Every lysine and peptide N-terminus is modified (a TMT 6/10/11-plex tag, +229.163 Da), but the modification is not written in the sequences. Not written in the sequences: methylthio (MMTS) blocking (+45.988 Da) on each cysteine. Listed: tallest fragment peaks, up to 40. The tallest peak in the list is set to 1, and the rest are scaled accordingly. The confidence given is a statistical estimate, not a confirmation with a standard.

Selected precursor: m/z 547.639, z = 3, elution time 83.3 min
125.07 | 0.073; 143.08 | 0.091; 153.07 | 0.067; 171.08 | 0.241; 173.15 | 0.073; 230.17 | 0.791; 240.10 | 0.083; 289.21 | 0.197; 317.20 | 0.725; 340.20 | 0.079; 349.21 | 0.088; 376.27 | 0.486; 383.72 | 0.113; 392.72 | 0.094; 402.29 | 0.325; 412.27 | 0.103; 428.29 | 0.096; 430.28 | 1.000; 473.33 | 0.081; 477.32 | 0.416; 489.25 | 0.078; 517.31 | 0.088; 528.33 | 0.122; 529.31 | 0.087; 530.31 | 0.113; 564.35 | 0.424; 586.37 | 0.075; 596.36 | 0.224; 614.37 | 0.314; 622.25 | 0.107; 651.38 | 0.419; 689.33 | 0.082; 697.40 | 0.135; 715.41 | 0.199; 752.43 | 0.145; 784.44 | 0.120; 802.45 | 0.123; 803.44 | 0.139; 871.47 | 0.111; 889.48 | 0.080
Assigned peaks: 230.17 -> tag ion; 289.21 -> a1; 317.20 -> b1; 376.27 -> y1; 402.29 -> a2; 412.27 -> b2-H2O; 430.28 -> b2; 477.32 -> y2; 564.35 -> y3; 586.37 -> a4; 596.36 -> b4-H2O; 614.37 -> b4; 651.38 -> y4; 697.40 -> b5-H2O; 715.41 -> b5; 752.43 -> y5; 784.44 -> b6-H2O; 802.45 -> b6; 871.47 -> b7-H2O; 889.48 -> b7
Best candidate: SLPSTSSTSSTK (0.99)
PTMs: only the fixed ones
Formula: C63[13C]8H123N15[15N]2O26
Calculated mass: 1639.9034 Da
Share of listed intensity explained: 76%
Backbone bonds with an ion: 10 of 11
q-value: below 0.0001
Stretches of unproven order: P3-S4

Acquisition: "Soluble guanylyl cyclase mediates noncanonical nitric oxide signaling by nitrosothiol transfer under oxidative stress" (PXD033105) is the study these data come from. The study covers Mus musculus and Rattus norvegicus. Proteolysis was carried out with trypsin. The measurements were made on Q Exactive HF.